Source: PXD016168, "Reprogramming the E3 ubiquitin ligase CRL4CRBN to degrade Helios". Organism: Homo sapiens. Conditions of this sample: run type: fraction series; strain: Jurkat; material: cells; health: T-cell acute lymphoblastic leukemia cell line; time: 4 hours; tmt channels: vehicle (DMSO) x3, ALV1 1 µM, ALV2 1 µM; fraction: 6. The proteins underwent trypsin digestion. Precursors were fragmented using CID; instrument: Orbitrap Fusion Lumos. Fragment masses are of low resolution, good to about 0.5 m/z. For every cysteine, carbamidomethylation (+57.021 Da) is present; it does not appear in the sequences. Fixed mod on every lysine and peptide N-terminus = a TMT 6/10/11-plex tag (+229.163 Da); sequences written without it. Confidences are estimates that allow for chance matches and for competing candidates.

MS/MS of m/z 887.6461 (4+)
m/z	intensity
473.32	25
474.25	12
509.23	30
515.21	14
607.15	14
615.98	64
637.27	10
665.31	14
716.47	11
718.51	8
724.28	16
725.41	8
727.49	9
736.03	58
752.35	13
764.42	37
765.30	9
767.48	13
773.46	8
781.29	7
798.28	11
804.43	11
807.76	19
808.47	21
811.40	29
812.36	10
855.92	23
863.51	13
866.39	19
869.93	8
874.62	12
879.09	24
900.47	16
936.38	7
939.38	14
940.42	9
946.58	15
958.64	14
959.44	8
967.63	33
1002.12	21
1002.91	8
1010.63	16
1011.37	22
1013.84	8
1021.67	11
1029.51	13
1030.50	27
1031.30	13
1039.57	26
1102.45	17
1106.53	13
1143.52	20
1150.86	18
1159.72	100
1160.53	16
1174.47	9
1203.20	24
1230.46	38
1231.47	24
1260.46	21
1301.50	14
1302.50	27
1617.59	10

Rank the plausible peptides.
GYSQSNYNSPGSGQNYSGPPSSYQSSQGGYGR
Assignment confidence: very high

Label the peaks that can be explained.
509.23 y5 | 615.98 b9^2 | 637.27 y6 | 665.31 b4 | 724.28 y7 | 725.41 y7+i | 736.03 y14^2 | 752.35 b5 | 764.42 y15^2 | 807.76 y16^2 | 811.40 y8 | 812.36 y8+i | 866.39 b6 | 939.38 y9 | 940.42 y9+i | 946.58 y18^2 | 958.64 b16-18^2 | 967.63 b16^2 | 1002.12 b17-18^2 or y19-17^2 | 1010.63 y19^2 | 1011.37 b17^2 or b7-18 | 1029.51 b7 | 1102.45 y10 | 1143.52 b8 | 1159.72 y23^2 | 1203.20 y24^2 | 1230.46 b9 | 1231.47 b9+i | 1260.46 y25^2

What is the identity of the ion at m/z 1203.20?
You are looking at y24^2 at m/z 1203.20, which corresponds to the last 24 residues (SPGSGQNYSGPPSSYQSSQGGYGR), charge 2+.

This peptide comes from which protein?
Interleukin enhancer-binding factor 3 (ILF3, Q12906), residues 852 to 883.

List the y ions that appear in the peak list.
y5, y6, y7, y8, y9, y10, y14, y15, y16, y18, y19, y23, y24 and y25.

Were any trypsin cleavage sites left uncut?
No missed sites.